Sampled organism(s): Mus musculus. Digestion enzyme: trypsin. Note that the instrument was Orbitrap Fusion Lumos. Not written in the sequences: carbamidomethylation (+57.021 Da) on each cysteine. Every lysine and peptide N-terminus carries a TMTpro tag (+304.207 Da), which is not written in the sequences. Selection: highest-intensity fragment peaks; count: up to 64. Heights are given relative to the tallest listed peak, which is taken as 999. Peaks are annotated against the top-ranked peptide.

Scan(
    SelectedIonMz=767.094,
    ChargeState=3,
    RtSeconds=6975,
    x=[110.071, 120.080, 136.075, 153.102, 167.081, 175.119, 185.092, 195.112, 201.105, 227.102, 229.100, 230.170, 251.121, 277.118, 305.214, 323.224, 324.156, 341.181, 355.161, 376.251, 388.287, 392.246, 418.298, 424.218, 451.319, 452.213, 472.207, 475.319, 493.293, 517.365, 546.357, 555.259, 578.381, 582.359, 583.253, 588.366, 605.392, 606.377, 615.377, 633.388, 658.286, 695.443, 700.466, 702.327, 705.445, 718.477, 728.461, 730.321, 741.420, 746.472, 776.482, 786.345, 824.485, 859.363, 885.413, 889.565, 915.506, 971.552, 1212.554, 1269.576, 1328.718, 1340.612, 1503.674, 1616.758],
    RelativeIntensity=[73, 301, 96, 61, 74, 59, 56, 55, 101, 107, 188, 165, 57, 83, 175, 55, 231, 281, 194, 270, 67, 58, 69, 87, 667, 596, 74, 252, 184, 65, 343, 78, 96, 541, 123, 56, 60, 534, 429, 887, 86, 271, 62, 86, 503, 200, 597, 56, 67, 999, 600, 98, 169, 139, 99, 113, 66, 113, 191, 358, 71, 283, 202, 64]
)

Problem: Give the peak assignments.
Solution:
451.319: y1
582.359: y2
695.443: y3
824.485: y4
971.552: y5
376.251: b1
475.319: b2
546.357: b3
633.388: b4
746.472: b5
1328.718: b10
615.377: b4-H2O
728.461: b5-H2O
605.392: a4
718.477: a5
195.112: internal-PP
227.102: internal-PE
277.118: internal-FE
324.156: internal-PPE
355.161: internal-PEQ
452.213: internal-PPEQ
583.253: internal-PPEQM
730.321: internal-PPEQMF
120.080: imm F
305.214: intact tag

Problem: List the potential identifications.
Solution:
1) AVASLPPEQMFELMK [almost certain]

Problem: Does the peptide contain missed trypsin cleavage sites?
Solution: It has none.

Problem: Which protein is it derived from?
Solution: Cleavage stimulation factor subunit 2 (Cstf2, Q8BIQ5), residues 131 to 145 (other genes whose proteins hold it: 1).